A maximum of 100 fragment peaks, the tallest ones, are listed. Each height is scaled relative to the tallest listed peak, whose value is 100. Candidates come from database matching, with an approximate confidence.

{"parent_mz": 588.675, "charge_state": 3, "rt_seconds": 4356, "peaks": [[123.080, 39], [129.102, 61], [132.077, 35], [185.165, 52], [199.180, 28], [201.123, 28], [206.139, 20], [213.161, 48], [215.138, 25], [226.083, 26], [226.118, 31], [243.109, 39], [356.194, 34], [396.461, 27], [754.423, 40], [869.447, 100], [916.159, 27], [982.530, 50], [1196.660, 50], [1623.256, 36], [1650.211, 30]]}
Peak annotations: 754.423 [y6], 869.447 [y7 +D], 982.530 [y8 +L], 1196.660 [y10 +TL], 243.109 [b2 +NQ], 356.194 [b3 +L], 226.083 [b2-NH3], 185.165 [IV-CO internal], 201.123 [VT internal], 213.161 [IV internal], 215.138 [TL internal]
Leading candidate: NQLIVTLLDLESHLR (probable, 90%)
Monoisotopic mass: 1762.9941 Da
Matched intensity: 59%
Cleavages seen: 6 of 14
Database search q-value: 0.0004
Source protein: Abi-like protein (ANACAC_00817, B0MB90)
Organism: Anaerostipes caccae
Neutral mass: 1763.003 Da

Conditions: The study's record names Anaerostipes caccae and Pseudoramibacter alactolyticus. Sample conditions: material: cells; time: mid-exponential phase. Proteolysis was carried out with trypsin. Run on Q Exactive, fragmented with HCD.